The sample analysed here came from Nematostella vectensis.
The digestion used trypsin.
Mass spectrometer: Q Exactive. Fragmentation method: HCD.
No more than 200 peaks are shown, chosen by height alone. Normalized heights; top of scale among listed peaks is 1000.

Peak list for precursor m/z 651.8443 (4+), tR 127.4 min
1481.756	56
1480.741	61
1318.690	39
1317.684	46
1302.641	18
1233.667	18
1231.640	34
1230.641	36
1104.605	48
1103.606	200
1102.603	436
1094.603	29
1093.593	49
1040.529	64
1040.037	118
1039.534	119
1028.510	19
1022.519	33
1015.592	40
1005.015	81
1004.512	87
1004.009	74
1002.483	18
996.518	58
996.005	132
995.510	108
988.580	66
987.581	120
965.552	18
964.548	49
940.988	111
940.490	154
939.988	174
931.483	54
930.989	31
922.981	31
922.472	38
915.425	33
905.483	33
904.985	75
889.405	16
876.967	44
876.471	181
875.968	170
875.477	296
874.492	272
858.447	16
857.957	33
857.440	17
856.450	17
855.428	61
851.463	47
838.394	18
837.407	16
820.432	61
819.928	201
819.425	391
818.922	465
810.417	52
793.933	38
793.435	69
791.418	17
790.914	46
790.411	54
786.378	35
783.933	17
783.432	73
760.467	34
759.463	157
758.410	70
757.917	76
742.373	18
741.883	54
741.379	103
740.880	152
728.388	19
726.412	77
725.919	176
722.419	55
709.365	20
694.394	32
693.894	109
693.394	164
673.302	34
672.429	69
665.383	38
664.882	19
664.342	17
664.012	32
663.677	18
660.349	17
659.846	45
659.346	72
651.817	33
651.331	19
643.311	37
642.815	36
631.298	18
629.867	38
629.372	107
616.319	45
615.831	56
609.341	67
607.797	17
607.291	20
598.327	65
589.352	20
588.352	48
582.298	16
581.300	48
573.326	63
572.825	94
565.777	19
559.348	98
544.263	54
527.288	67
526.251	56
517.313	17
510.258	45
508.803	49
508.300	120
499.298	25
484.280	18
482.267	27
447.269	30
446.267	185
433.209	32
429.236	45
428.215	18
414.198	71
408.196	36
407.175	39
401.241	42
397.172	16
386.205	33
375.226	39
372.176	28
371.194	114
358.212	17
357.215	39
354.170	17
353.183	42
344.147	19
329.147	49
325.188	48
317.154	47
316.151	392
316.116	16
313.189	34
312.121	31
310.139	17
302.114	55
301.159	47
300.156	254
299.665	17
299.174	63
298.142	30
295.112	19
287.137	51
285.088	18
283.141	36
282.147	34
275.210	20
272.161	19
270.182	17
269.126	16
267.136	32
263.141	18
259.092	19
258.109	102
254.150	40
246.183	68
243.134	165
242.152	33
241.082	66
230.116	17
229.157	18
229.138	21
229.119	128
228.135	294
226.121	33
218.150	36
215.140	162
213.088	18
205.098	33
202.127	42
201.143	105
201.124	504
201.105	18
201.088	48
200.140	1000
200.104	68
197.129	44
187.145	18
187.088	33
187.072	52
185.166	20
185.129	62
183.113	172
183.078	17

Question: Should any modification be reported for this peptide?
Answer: No, none.

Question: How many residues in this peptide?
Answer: 23 residues long.

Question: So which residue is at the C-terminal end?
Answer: Lysine (K).

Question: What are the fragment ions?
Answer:
- 275.21: y2+ +KK
- 446.27: y4+ +GN
- 609.34: y5+ +Y
- 722.42: y6+ +L
- 851.46: y7+ +E
- 964.55: y8+ +L
- 1093.59: y9+ +E
- 1230.64: y10+ +H
- 615.83: y10++
- 1317.68: y11+ +S
- 659.35: y11++
- 1480.74: y12+ +Y
- 740.88: y12++
- 790.41: y13++ +V
- 818.92: y14++ +G
- 875.48: y15++ +I
- 939.99: y16++ +E
- 1004.01: y17++ +Q
- 1039.53: y18++ +A
- 228.14: b2+ +NI
- 299.17: b3+ +A
- 414.20: b4+ +D
- 527.29: b5+ +L
- 598.33: b6+ +A
- 855.43: b8+ +QE
- 810.42: y14-NH3++
- 930.99: y16-H2O++
- 931.48: y16-NH3++
- 995.51: y17-NH3++
- 282.15: b3-NH3+
- 397.17: b4-NH3+
- 510.26: b5-NH3+
- 581.30: b6-NH3+
- 709.37: b7-NH3+
- 837.41: b8-H2O+
- 838.39: b8-NH3+
- 200.14: a2+
- 386.21: a4+
- 185.13: int(IA)
- 187.07: int(AD)
- 200.10: int(AQ)
- 201.12: int(DL-CO)
- 215.14: int(EI-CO)
- 229.12: int(DL)
- 230.12: int(QE-CO)
- 243.13: int(EI)
- 258.11: int(QE)
- 263.14: int(VY)
- 270.18: int(IGV)
- 300.16: int(IAD)
- 313.19: int(LAQ)
- 329.15: int(AQE)
- 353.18: int(QEI-H2O)
- 354.17: int(ELE-H2O)
- 371.19: int(QEI)
- 372.18: int(ELE)
- 428.22: int(DLAQ)
- 201.11: int(AQ) M+1
- 202.13: int(DL-CO) M+1
- 229.14: b2+ M+1
- 301.16: int(IAD) M+1
- 447.27: y4+ M+1
- 582.30: b6-NH3+ M+1
- 659.85: y11++ M+1
- 660.35: y11++ M+2
- 741.38: y12++ M+1
- 741.88: y12++ M+2
- 790.91: y13++ M+1
- 791.42: y13++ M+2
- 819.43: y14++ M+1
- 819.93: y14++ M+2
- 820.43: y14++ M+3
- 940.49: y16++ M+1
- 940.99: y16++ M+2
- 965.55: y8+ M+1
- 996.01: y17-NH3++ M+1
- 1004.51: y17++ M+1
- 1005.02: y17++ M+2
- 1040.04: y18++ M+1
- 1040.53: y18++ M+2
- 1094.60: y9+ M+1
- 1231.64: y10+ M+1
- 1318.69: y11+ M+1
- 1481.76: y12+ M+1

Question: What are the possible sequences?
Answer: NIADLAQEIGVYSHELELYGNKK [very strong]

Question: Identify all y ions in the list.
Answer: y2, y4, y5, y6, y7, y8, y9, y10, y11, y12, y13, y14, y15, y16, y17 and y18.

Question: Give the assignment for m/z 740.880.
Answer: m/z 740.880 is identified as y12++, representing the last 12 residues (YSHELELYGNKK), charge 2+.